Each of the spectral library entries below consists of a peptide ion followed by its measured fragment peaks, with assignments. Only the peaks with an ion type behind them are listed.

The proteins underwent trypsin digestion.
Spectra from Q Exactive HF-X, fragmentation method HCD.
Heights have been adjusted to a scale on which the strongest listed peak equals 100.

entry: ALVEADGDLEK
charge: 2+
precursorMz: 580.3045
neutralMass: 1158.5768
mass: [102.057,129.104,130.088,147.115,157.136,173.094,183.079,185.131,185.167,201.090,201.126,213.163,229.121,244.096,258.148,276.160,284.201,300.160,330.149,389.244,413.245,561.295,571.304,676.325,747.362,858.395,876.406,975.477]
intensity: [4,17,13,27,100,7,6,91,9,3,24,6,25,4,5,7,14,5,26,11,3,23,4,18,58,16,64,55]
ann: ["imm. E","y_1-H2O","y_1-NH3","y_1","a_2","int EA-CO","int EA-H2O","b_2","int LV-CO","int EA","int VE-CO","int LV","int VE","int ADG","y_2-H2O","y_2","b_3","int VEA","y_6-NH3^2","y_3","b_4","y_5","precursor-H2O^2","y_6","y_7","y_8-H2O","y_8","y_9"]
Confidence: high

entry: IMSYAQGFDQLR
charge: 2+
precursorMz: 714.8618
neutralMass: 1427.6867
mass: [101.073,104.055,120.083,136.077,175.121,200.106,217.140,219.082,223.111,235.112,245.135,251.106,288.207,314.156,322.144,332.166,364.136,382.147,416.267,423.222,453.185,531.295,584.288,678.363,717.382,735.388,846.422,863.448,934.485,1097.550,1167.560,1184.584,1315.622]
intensity: [8,8,36,35,18,5,100,8,22,4,44,17,5,22,15,23,7,7,22,4,11,13,7,12,4,77,19,40,68,28,9,92,10]
ann: ["imm. Q","imm. M","imm. F","imm. Y","y_1","int AQ","a_2","int MS","int SY-CO","int YA","b_2","int SY","y_2","b_3-H2O","int SYA","b_3","int MSY-H2O","int MSY","y_3","y_7-H2O^2","int MSYA","y_4","y_10-NH3^2","y_5","y_6-H2O","y_6","y_7-NH3","y_7","y_8","y_9","y_10-NH3","y_10","y_11"]
Confidence: high

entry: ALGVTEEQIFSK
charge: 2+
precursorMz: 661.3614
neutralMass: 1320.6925
mass: [120.083,129.104,130.088,143.120,147.115,157.099,157.136,171.115,173.131,185.131,201.126,203.105,231.100,234.148,242.153,258.148,270.185,313.227,341.223,360.145,381.218,442.271,488.203,491.255,494.302,560.294,605.335,622.364,652.351,751.408,862.444,880.451,963.495,981.500,1080.565,1119.589,1137.592]
intensity: [11,66,6,3,14,11,100,3,2,58,4,3,5,15,69,5,3,38,9,3,30,3,9,6,11,7,3,10,3,19,3,22,4,93,9,3,61]
ann: ["imm. F","y_1-H2O","y_1-NH3","int LG-CO","y_1","int GV","a_2","int LG","int VT-CO","b_2","int VT","int TE-CO","int TE","y_2","b_3","int GVT","int LGV","a_4","b_4","int TEE","y_3","b_5","int TEEQ","y_8^2","y_4","y_10-H2O^2","y_5-NH3","y_5","precursor-H2O^2","y_6","y_7-H2O","y_7","y_8-H2O","y_8","y_9","y_10-H2O","y_10"]
Confidence: high

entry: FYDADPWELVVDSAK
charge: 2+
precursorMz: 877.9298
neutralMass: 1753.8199
mass: [120.083,129.104,136.078,147.115,159.094,187.074,201.126,215.142,218.152,243.137,279.101,283.148,302.102,305.186,311.143,350.139,413.184,420.213,426.171,465.167,469.213,497.208,519.284,526.272,572.315,594.225,612.236,618.354,625.345,724.412,731.441,860.484,1046.564,1125.603,1143.618,1258.646,1329.685,1444.714]
intensity: [66,4,43,5,4,6,3,3,3,3,11,100,9,8,33,8,10,14,49,13,4,5,22,9,14,2,17,16,10,5,17,15,9,3,91,21,10,20]
ann: ["imm. F","y_1-H2O","imm. Y","y_1","imm. W","int DA","y_2-NH3","int EL-CO","y_2","int EL","int YD","a_2","int DAD","y_3","b_2","int YDA","int PWE","y_4","b_3","int YDAD","a_4","b_4","y_5","int PWEL","y_10^2","b_5-H2O","b_5","y_6","int PWELV","int PWELVV","y_7","y_8","y_9","y_10-H2O","y_10","y_11","y_12","y_13"]
Confidence: high

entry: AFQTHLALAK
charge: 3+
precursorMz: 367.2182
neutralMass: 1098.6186
mass: [101.073,110.073,120.082,129.104,130.088,147.115,191.120,200.142,201.125,218.153,219.116,326.716,331.238,377.239,402.277,432.264,432.758,514.801,515.368,652.425,698.374,753.472]
intensity: [5,21,100,43,18,25,22,2,3,6,2,4,2,4,5,8,12,2,4,3,2,5]
ann: ["imm. Q","imm. H","imm. F","y_1-H2O","y_1-NH3","y_1","a_2","y_2-H2O","y_2-NH3","y_2","b_2","y_6^2","y_3","y_7^2","y_4","y_8-H2O^2","y_8-NH3^2","y_9^2","y_5","y_6","b_6","y_7"]
Confidence: high